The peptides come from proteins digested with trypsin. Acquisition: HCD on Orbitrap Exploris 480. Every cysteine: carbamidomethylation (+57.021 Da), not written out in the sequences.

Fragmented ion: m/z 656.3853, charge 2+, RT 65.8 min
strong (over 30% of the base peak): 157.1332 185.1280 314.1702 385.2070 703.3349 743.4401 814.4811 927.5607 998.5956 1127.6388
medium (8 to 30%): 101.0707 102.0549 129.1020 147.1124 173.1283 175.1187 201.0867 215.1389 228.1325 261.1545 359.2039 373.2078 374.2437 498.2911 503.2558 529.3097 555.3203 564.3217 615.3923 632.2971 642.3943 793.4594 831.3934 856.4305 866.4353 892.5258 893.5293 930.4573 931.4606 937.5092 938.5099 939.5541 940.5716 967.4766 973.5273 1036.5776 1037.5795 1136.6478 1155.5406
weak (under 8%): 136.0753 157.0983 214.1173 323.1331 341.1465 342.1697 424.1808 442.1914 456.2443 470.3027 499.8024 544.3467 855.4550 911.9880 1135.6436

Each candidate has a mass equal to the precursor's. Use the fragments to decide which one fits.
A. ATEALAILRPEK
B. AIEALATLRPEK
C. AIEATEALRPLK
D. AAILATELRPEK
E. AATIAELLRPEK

B; AIEALATLRPEK. Ion matches (b and y): 6 for A, 16 for B, 9 for C, 5 for D and 5 for E.

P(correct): 99%
Peak annotations: 147.1124 y1, 373.2078 y3, 529.3097 y4, 642.3943 y5, 743.4401 y6, 814.4811 y7, 927.5607 y8, 998.5956 y9, 499.8024 y9^2, 1127.6388 y10, 564.3217 y10^2, 185.1280 b2, 314.1702 b3, 385.2070 b4, 498.2911 b5, 939.5541 b9, 129.1020 y1-18, 555.3203 y10-18^2, 157.1332 a2, 201.0867 internal EA, 215.1389 internal TL, 102.0549 Imm-E
Probable co-eluting peptide: GSPESRPLLVVQAEGSPSR (3+), giving 175.1187 y1, 359.2039 y3, 503.2558 y5, 632.2971 y6, 703.3349 y7, 831.3934 y8, 930.4573 y9, 937.5092 b9, 1036.5776 b10, 1135.6436 b11